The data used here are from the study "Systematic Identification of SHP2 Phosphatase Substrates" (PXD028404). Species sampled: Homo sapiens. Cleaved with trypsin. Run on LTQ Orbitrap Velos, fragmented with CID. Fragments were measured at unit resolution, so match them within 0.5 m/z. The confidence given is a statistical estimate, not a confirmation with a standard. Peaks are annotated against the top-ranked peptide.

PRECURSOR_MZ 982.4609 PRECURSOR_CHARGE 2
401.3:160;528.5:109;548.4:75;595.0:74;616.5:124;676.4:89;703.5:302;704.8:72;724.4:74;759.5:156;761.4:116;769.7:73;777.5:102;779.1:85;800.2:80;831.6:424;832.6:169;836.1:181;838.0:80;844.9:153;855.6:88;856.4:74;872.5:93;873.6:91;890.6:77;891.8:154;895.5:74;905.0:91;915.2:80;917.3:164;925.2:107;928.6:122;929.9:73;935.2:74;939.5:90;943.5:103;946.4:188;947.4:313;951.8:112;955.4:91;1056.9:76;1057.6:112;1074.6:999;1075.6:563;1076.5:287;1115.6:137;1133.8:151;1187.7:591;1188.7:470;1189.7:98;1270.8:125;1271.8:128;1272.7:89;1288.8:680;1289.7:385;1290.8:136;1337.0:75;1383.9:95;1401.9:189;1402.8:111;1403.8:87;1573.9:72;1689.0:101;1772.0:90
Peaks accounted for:
401.3  y3
616.5  y5
703.5  y6
831.6  y7
1074.6  y8
1187.7  y9
1288.8  y10
1401.9  y11
1573.9  y13
1689.0  y14
844.9  y14^2
676.4  b6
777.5  b7
890.6  b8
1057.6  y8-NH3
1270.8  y10-H2O
1271.8  y10-NH3
1383.9  y11-H2O
836.1  y14-H2O^2
872.5  b8-H2O
1115.6  b9-H2O
832.6  y7+i
1075.6  y8+i
1188.7  y9+i
1272.7  y10-NH3+i
1289.7  y10+i
1402.8  y11+i
Assignment: FQDGDLTLY[Phospho]QSNTILR 0.99
Chemical formula: C83H131N22O31P | Theoretical neutral mass: 1962.9088 Da | Matched intensity: 62% | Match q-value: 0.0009 | Source protein: Glutathione S-transferase P (GSTP1, P09211) | Position in protein: 56-71 | Protein's organism: Homo sapiens | Observed mass: 1962.907 Da | Residues whose order the peaks leave open: F1-Q2, G4-D5, N12-T13, I14-R16